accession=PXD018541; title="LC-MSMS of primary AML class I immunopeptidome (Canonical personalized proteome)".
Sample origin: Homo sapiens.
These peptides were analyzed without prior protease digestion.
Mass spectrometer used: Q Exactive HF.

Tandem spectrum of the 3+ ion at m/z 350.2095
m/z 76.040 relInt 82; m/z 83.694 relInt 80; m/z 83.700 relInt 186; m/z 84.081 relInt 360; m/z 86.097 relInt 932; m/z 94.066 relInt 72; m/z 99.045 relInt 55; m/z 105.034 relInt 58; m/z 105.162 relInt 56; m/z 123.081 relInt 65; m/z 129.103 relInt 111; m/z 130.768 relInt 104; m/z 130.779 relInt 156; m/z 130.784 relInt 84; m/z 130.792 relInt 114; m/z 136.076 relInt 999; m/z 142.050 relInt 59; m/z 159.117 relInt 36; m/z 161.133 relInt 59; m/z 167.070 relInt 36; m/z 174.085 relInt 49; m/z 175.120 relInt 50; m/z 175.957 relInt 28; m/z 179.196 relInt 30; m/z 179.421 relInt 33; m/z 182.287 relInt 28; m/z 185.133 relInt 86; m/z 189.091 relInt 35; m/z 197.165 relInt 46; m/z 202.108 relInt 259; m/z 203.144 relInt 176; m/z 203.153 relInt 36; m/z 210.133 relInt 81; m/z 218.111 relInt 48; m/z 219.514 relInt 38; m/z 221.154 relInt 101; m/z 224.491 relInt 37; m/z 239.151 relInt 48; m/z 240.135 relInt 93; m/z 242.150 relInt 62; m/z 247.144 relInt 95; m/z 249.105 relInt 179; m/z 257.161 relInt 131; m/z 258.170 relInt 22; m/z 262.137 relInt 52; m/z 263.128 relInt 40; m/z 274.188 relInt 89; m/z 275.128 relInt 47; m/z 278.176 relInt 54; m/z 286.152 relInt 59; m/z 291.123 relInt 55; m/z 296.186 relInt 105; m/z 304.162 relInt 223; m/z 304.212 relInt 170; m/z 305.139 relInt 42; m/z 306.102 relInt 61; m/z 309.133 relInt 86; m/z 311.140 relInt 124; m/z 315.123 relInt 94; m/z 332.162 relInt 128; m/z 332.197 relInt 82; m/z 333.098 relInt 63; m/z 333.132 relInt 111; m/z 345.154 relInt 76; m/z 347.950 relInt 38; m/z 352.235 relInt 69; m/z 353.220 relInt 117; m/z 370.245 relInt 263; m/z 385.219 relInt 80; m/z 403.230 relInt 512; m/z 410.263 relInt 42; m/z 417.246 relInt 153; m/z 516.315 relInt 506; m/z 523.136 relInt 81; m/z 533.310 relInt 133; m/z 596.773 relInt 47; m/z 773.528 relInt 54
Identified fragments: 274.188 y2 +RV, 403.230 y3 +E, 516.315 y4 +L, 257.161 b2 +KQ, 370.245 b3 +L, 533.310 b4 +Y, 385.219 y3-H2O, 239.151 b2-H2O, 240.135 b2-NH3, 352.235 b3-H2O, 353.220 b3-NH3, 242.150 QL internal, 286.152 ER internal, 84.081 imm. K-NH3, 86.097 imm. L/I, 136.076 imm. Y
Suggested sequence: KQLYLERV, probability 0.99
Molecular formula: C48H81N13O13
Theoretical neutral mass: 1047.6077 Da
Matched intensity: 48%
Bond coverage: 5 of 7
Residues the ladder does not order: K1-Q2, R7-V8